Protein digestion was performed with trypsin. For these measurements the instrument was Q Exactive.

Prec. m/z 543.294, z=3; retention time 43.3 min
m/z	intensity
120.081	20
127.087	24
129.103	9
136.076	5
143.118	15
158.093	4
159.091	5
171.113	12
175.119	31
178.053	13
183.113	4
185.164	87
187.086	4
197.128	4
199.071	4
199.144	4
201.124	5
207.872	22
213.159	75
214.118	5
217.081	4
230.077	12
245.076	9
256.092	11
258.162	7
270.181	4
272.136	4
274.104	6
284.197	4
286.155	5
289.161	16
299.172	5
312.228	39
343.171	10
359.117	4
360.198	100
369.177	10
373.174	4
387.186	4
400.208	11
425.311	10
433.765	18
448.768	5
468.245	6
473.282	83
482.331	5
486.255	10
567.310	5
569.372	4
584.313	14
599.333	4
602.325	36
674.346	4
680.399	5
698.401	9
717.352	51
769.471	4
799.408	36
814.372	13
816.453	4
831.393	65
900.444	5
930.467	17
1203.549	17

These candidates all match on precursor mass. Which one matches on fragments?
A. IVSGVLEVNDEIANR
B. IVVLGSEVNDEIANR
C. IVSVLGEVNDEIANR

B. b and y ions with a match: 11 for A, 14 for B and 11 for C.

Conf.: 99%
Fragment matches: 175.119 = y1 | 289.161 = y2 | 360.198 = y3 | 473.282 = y4 | 602.325 = y5 | 717.352 = y6 | 831.393 = y7 | 930.467 = y8 | 1203.549 = y11 | 213.159 = b2 | 312.228 = b3 | 425.311 = b4 | 482.331 = b5 | 698.401 = b7 | 158.093 = y1-NH3 | 272.136 = y2-NH3 | 343.171 = y3-NH3 | 584.313 = y5-H2O | 814.372 = y7-NH3 | 680.399 = b7-H2O | 185.164 = a2 | 143.118 = internal LG-CO | 171.113 = internal LG | 199.071 = internal SE-H2O | 199.144 = internal VV | 214.118 = internal VN | 217.081 = internal SE | 230.077 = internal ND | 245.076 = internal DE | 256.092 = internal GSE-H2O | 270.181 = internal VLG | 274.104 = internal GSE | 299.172 = internal IAN | 359.117 = internal NDE | 387.186 = internal LGSE